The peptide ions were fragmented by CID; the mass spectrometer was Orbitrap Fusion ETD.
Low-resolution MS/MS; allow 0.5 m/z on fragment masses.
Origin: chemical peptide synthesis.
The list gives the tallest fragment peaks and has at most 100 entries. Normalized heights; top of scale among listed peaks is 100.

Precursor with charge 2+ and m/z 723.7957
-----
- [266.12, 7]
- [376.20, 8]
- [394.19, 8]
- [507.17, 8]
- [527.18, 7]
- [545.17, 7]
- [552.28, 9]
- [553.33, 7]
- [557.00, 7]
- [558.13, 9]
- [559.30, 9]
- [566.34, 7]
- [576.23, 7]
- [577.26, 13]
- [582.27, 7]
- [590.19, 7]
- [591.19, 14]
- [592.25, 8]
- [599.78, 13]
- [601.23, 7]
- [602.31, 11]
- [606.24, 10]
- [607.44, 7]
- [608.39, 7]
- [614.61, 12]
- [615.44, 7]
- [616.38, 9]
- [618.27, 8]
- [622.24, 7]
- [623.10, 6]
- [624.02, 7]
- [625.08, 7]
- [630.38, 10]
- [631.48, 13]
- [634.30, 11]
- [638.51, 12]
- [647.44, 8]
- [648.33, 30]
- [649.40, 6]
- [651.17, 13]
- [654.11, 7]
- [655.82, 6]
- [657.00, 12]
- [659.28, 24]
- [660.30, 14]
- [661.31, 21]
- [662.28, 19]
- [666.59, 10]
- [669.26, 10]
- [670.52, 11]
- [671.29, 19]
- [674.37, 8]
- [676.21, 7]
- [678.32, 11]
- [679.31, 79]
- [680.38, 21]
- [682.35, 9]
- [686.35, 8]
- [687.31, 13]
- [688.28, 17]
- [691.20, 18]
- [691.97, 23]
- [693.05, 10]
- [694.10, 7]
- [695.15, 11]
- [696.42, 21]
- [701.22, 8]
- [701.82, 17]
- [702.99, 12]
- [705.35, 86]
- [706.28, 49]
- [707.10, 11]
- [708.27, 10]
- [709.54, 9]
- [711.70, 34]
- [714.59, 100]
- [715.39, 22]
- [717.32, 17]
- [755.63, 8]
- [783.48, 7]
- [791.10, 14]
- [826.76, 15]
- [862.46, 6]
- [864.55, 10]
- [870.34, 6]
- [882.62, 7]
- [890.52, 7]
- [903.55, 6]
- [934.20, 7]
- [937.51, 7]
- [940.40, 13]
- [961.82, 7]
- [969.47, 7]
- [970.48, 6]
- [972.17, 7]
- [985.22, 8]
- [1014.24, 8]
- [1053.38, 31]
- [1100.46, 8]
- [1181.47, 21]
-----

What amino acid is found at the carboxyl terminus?
Serine, i.e. S.

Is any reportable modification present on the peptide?
Yes, namely carbamidomethylation on C1, carbamidomethylation on C4 and carbamidomethylation on C11.

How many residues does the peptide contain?
It contains 12 residues.

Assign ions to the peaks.
714.59 = prec-H2O++, 1053.38 = b9+, 1181.47 = b10+, 940.40 = y8+ or b8+, 394.19 = y3+, 1100.46 = y9+, 266.12 = y2+, 654.11 = y5+

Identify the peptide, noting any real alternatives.
C(+57.02)GEC(+57.02)GKTFIQC(+57.02)S
Reliability: 99%
Competing matches: none

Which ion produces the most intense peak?
The ion prec-H2O++ accounts for m/z 714.59: the whole peptide after loss of water.